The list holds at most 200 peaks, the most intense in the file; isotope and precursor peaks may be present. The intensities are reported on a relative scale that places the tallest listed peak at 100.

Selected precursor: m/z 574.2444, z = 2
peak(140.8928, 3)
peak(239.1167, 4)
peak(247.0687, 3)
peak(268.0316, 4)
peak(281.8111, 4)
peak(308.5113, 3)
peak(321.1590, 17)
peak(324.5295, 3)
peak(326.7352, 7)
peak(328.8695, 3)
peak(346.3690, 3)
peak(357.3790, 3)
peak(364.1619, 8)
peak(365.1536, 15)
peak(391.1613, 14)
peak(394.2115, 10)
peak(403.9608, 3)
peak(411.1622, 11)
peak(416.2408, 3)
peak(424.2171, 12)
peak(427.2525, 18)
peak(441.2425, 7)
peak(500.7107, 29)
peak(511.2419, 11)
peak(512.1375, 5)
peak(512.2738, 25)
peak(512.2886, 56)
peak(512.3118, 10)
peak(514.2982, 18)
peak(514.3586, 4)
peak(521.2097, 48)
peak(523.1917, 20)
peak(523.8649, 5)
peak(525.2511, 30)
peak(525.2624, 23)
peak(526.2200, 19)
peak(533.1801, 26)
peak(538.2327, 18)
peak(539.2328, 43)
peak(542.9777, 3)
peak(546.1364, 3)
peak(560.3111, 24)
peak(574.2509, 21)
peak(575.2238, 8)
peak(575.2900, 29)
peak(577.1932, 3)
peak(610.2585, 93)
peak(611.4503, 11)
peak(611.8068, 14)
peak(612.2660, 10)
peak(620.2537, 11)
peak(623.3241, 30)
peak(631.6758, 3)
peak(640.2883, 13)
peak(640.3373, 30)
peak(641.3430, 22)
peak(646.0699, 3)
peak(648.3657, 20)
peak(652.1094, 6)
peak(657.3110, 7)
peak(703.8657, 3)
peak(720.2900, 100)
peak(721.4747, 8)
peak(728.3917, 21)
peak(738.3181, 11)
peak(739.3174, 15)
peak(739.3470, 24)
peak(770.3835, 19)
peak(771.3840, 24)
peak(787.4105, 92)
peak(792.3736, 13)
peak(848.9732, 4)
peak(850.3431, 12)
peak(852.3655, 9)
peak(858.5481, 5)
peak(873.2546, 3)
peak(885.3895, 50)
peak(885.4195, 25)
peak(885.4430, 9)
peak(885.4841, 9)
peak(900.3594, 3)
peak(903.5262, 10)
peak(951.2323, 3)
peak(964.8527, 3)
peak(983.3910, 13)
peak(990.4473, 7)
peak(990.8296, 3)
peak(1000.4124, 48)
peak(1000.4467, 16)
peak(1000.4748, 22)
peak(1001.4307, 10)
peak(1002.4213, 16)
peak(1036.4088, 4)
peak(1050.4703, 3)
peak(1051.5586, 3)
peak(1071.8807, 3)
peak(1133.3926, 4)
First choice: FDFQAQS[Phospho]PK
Match confidence: high
Mods: phosphorylation on S7
Mass error: -0.4 ppm
Matched intensity: 44%
Bond coverage: 5 of 8
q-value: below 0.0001
Source protein: Vinexin (SORBS3, O60504)
Order not fixed by the main ion series: A5-Q6, S7-K9
Peak identities:
- 391.1613: int. DFQ
- 394.2115: y7-H3PO4++
- 411.1622: y3
- 441.2425: y4-H3PO4
- 500.7107: y8++
- 512.2886: y5-H3PO4
- 521.2097: b4-NH3
- 525.2511: precursor-H3PO4++
- 538.2327: b4
- 610.2585: y5
- 640.3373: y6-H3PO4
- 641.3430: y6-H3PO4 iso1
- 720.2900: b6-NH3
- 738.3181: y6
- 787.4105: y7-H3PO4
- 885.3895: y7
- 983.3910: y8-NH3
- 1000.4124: y8

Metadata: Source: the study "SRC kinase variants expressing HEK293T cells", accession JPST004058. Sample from Homo sapiens. Sample details: strain: HEK293T; material: cell lysate; extract: TiO2 phosphopeptide enrichment. Digestion enzyme: trypsin.